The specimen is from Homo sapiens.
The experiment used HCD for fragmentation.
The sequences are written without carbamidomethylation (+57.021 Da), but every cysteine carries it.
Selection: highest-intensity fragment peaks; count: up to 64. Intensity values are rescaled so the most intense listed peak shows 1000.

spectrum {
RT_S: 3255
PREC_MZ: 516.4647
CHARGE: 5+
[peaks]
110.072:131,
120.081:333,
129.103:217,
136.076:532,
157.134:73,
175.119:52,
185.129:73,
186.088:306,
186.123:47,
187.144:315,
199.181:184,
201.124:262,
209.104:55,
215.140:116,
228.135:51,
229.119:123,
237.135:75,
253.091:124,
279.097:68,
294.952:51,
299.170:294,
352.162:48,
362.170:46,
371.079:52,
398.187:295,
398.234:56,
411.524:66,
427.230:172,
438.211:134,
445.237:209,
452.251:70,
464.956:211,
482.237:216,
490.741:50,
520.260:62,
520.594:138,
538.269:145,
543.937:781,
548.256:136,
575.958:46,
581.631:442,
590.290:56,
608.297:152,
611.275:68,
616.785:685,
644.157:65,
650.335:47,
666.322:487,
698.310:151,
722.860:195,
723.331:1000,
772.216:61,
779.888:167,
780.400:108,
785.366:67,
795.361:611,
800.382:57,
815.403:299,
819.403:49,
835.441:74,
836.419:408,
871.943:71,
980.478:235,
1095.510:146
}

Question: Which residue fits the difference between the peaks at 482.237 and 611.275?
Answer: The gap comes to 129.038. The residue that fits is glutamate (E), residue mass 129.043.

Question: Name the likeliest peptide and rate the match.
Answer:
* KNTTYDLIANIVHDGKPSEGSYR, 99%

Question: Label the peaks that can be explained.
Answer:
- imm(H), 110.072
- imm(Y), 136.076
- IA-CO internal, 157.134
- y1, 175.119
- IA internal, 185.129
- AN internal, 186.088
- GK internal, 186.123
- DL-CO internal, 201.124
- NI internal, 228.135
- DL internal, 229.119
- VH internal, 237.135
- HD internal, 253.091
- YD internal, 279.097
- IAN internal, 299.170
- VHD internal, 352.162
- b6^2+, 362.170
- y7^2+, 398.187
- y11^3+, 411.524
- b4-H2O, 427.230
- HDGK internal, 438.211
- b4, 445.237
- y4, 482.237
- y9^2+, 490.741
- y14^3+, 520.260
- y15^3+, 543.937
- y10^2+, 548.256
- y16^3+, 581.631
- b5-H2O, 590.290
- b5, 608.297
- y5, 611.275
- y11^2+, 616.785
- y12^2+, 666.322
- y6, 698.310
- y13^2+, 722.860
- b6, 723.331
- y14^2+, 779.888
- y7, 795.361
- y15^2+, 815.403
- b7, 836.419
- y16^2+, 871.943
- y9, 980.478
- y10, 1095.510

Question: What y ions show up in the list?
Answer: y1, y4, y5, y6, y7, y9, y10, y11, y12, y13, y14, y15 and y16.

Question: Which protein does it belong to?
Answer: Ubiquitin carboxyl-terminal hydrolase 39 (USP39, Q53GS9), residues 493 to 515.